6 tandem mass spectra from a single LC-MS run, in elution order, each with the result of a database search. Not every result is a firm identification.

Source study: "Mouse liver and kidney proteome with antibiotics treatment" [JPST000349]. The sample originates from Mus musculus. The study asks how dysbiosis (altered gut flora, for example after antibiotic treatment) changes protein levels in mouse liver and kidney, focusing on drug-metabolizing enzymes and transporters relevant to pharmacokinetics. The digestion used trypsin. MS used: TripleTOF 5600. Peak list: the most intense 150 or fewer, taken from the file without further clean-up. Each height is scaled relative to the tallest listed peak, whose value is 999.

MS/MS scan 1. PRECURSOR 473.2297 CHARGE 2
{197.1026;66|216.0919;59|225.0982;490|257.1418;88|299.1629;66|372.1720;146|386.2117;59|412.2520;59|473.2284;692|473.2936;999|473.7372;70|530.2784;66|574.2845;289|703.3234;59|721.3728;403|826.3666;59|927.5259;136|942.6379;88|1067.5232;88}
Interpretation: SHFTPNSR (probable, 90%)
Precursor error: -1.7 ppm
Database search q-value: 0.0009
From protein: Homogentisate 1,2-dioxygenase (Hgd, O09173)
Organism: Mus musculus
Interpreted peaks: p(2+) (473.2284) | b2 (225.0982) | y6 (721.3728) | y5 (574.2845) | b3 (372.1720) | a2 (197.1026)

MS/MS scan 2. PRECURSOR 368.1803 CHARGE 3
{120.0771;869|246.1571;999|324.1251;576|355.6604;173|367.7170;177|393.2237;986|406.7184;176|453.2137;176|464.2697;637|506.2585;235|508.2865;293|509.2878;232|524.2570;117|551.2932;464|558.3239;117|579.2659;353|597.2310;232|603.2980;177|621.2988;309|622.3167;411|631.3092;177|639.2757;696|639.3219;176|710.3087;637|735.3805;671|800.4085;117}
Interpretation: GEHLSDAFAR (probable, 90%)
Precursor error: -1.1 ppm
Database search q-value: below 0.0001
From protein: Glutathione S-transferase theta-1 (Gstt1, Q64471)
Organism: Mus musculus
Interpreted peaks: y2 (246.1571) | y3 (393.2237) | b6 (639.2757) | y4 (464.2697) | b7 (710.3087) | b3 (324.1251) | HLSD internal (453.2137) | b7(2+) (355.6604) | b5 (524.2570)

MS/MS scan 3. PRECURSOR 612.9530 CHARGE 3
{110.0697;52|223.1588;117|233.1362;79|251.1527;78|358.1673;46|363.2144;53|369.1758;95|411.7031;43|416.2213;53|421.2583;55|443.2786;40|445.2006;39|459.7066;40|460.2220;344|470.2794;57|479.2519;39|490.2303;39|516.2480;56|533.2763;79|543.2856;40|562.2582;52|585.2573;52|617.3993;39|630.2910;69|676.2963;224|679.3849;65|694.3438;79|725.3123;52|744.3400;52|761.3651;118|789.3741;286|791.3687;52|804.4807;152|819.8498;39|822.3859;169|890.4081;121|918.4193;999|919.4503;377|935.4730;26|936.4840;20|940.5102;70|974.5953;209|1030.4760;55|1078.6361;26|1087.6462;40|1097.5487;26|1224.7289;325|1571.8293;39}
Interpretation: unidentified

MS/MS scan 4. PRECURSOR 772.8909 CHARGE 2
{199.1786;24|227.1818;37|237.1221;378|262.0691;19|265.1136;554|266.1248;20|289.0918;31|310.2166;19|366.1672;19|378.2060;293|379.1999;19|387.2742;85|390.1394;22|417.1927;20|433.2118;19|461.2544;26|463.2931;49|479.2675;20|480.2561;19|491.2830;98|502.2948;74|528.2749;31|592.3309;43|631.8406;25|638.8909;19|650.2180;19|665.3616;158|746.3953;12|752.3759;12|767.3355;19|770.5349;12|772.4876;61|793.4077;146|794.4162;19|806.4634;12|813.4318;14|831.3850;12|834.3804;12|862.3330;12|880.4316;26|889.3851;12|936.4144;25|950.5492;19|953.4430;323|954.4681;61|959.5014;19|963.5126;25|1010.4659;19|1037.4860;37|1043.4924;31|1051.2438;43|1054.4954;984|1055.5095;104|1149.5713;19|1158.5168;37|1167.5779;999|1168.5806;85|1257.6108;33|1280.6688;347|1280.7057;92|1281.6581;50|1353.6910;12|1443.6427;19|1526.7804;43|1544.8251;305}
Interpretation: TYIITC[Carbamidomethyl]QYDVLR (secure, 99%)
Precursor error: -2.1 ppm
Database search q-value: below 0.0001
From protein: Arylacetamide deacetylase (Aadac, Q99PG0)
Organism: Mus musculus
Interpreted peaks: y9 (1167.5779) | y8 (1054.4954) | b2 (265.1136) | a2 (237.1221) | y10 (1280.6688) | y7 (953.4430) | b3 (378.2060) | y5 (665.3616) | y6 (793.4077) | b4 (491.2830) | y9+i (1168.5806) | y3 (387.2742) | y4 (502.2948) | a4 (463.2931) | b5 (592.3309) | b9 (1158.5168) | y8-NH3 (1037.4860) | b8 (1043.4924) | b7 (880.4316) | y10-H2O(2+) (631.8406) | y7-NH3 (936.4144) | y6+i (794.4162) | y9-H2O (1149.5713) | b6 (752.3759)

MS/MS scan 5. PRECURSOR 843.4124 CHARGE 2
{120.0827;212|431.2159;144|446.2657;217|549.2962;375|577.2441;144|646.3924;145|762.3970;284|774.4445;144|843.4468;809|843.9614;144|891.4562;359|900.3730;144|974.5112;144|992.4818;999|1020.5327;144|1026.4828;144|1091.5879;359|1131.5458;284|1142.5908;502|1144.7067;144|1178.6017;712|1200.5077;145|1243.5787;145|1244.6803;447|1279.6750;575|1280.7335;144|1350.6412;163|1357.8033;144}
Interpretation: GMFATSVTENVLSSSR (probable, 90%)
Precursor error: +0.7 ppm
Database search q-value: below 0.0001
From protein: Glycerol-3-phosphate acyltransferase 1, mitochondrial (Gpam, Q61586)
Organism: Mus musculus
Interpreted peaks: y9 (992.4818) | y11 (1178.6017) | y5 (549.2962) | y8 (891.4562) | y10 (1091.5879) | y7 (762.3970) | immonium F (120.0827) | b6-H2O (577.2441)

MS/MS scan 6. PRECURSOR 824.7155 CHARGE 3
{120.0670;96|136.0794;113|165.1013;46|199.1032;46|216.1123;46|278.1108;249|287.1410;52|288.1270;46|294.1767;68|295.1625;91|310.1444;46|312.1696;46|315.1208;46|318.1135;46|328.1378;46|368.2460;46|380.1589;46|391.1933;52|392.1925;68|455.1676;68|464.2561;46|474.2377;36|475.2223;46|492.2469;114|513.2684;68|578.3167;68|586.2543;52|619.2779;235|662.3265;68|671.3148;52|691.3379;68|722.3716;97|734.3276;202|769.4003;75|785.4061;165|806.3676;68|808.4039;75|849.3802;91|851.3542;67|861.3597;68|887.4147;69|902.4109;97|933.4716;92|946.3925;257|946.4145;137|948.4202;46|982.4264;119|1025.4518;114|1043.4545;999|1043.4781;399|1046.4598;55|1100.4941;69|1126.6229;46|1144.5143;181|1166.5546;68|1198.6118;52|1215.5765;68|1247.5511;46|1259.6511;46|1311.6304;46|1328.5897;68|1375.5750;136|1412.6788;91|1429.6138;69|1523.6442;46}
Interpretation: YNLTPTIFFC[Carbamidomethyl]ATPPDDGNLC[Carbamidomethyl]R (probable, 90%)
Precursor error: -0.1 ppm
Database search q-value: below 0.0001
From protein: Sorbitol dehydrogenase (Sord, Q64442)
Organism: Mus musculus
Interpreted peaks: y9 (1043.4545) | b2 (278.1108) | y6 (734.3276) | y10 (1144.5143) | b7-H2O (785.4061) | y8 (946.4145) | y12 (1375.5750) | y17-NH3(2+) (982.4264) | b4 (492.2469) | y9-H2O (1025.4518) | b8-NH3 (933.4716) | b12-NH3 (1412.6788) | b3 (391.1933) | b4-NH3 (475.2223) | b11-NH3 (1311.6304) | b4-H2O (474.2377)